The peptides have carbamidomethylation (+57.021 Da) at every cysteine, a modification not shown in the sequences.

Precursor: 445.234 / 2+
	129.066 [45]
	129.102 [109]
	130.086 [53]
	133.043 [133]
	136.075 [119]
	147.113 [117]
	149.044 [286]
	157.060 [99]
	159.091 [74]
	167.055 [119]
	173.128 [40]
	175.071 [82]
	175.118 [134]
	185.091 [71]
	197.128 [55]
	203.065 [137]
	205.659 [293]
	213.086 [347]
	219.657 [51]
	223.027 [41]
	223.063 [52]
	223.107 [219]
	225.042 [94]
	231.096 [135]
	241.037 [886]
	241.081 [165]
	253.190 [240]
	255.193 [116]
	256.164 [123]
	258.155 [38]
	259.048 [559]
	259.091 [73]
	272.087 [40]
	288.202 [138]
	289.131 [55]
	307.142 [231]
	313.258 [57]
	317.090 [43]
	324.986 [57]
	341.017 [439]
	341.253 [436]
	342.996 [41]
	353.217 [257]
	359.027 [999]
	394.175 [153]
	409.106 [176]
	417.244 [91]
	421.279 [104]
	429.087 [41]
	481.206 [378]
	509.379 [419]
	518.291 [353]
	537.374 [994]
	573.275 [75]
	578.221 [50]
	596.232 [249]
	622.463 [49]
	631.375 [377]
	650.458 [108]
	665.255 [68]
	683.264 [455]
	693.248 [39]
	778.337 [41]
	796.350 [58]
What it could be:
1. ETELELR [0.50]
2. ETIEELR [0.05]
Another sequence also explains some of the peaks.
Measured neutral mass: 888.453 Da
Matched peaks (first sequence): [(213.086, "b2-H2O"), (288.202, "y2"), (231.096, "b2"), (175.118, "y1"), (417.244, "y3")]

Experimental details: Species: Homo sapiens. The sample: strain: hTERT ipn02.3 2lambda Schwann cell line; material: cultured Schwann cells; genotype: NF2 knockout; clone: NF2 knockout clone 3; medium: DMEM with 10% fetal bovine serum; extract: multiplexed kinase inhibitor bead (MIB) enrichment. The peptides result from digestion with trypsin. Acquisition: HCD on Q Exactive HF.